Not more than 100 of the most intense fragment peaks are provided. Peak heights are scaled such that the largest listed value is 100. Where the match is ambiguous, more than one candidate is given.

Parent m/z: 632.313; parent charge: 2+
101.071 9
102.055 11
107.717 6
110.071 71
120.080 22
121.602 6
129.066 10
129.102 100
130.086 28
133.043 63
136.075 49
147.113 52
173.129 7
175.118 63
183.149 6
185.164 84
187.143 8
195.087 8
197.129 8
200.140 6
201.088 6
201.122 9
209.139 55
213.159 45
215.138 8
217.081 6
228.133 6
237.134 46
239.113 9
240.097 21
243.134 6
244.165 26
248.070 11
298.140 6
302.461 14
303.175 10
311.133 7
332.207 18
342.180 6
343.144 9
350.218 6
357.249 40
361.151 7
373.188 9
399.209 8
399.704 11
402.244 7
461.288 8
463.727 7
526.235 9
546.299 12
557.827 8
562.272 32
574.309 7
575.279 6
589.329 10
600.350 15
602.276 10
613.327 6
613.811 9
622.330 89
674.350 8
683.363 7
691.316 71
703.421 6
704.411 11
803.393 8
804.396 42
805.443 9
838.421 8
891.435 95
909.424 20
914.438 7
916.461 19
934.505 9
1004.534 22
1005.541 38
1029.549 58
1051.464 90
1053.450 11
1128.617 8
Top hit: VLC[Carbamidomethyl]SIEC[Carbamidomethyl]VQR (secure)
Modifications: carbamidomethylation on C3 and carbamidomethylation on C7
Bond coverage: 8 of 9
From protein: GST C-terminal domain-containing protein (100113635, A0A7M7G3R3)
Position in protein: 2-11
Organism: Nasonia vitripennis
Order not shown by the fragments: V1-L2
Annotation: 175.118 y1, 303.175 y2, 402.244 y3, 562.272 y4, 691.316 y5, 804.396 y6, 891.435 y7, 1051.464 y8, 526.235 y8^2, 213.159 b2, 373.188 b3, 185.164 a2, 343.144 internal-LC[Carbamidomethyl]S-H2O, 361.151 internal-LC[Carbamidomethyl]S, 101.071 Q immonium, 102.055 E immonium, 133.043 C(cam) immonium

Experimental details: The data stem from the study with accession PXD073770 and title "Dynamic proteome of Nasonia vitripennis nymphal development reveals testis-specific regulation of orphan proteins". The sample analysed here came from Nasonia vitripennis. Protease for the digest: trypsin. The mass spectrometer used for acquisition was Q Exactive HF.